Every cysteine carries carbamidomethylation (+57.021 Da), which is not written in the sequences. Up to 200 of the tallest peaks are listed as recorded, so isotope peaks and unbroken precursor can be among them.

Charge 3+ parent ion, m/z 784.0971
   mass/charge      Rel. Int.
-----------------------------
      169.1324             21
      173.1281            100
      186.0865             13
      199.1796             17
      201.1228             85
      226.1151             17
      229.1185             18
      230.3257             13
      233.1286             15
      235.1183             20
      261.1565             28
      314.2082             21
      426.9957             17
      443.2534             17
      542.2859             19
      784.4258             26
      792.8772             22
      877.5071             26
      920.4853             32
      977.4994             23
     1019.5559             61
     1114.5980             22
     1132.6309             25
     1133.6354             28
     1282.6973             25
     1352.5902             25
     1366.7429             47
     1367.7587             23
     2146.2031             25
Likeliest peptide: TVIENVAKEPHIVDVANFLNK - 90%
Chemical formula: C106H172N28O32 | Theoretical neutral mass: 2349.2692 Da | Error: +0.1 ppm | Bond coverage: 8 of 20 | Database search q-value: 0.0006 | Measured neutral mass: 2349.269 Da | Order taken from the database: T1-V2, N5-E9, P10-H11, D14-L19, N20-K21
Peak labels:
173.1281 a2
186.0865 internal AN
201.1228 b2
235.1183 internal PH
261.1565 y2
314.2082 b3
443.2534 b4
920.4853 y8
1019.5559 y9
1132.6309 y10
1133.6354 y10 isotope
1366.7429 y12

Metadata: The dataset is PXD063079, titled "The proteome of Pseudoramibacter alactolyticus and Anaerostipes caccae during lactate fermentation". The study's record names Anaerostipes caccae and Pseudoramibacter alactolyticus. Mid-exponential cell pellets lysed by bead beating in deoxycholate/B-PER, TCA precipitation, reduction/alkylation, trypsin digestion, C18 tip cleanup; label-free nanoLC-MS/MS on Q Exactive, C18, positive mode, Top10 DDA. Experimental condition: material: cells; time: mid-exponential phase. The protease used was trypsin. Instrument: Q Exactive; fragmentation: HCD.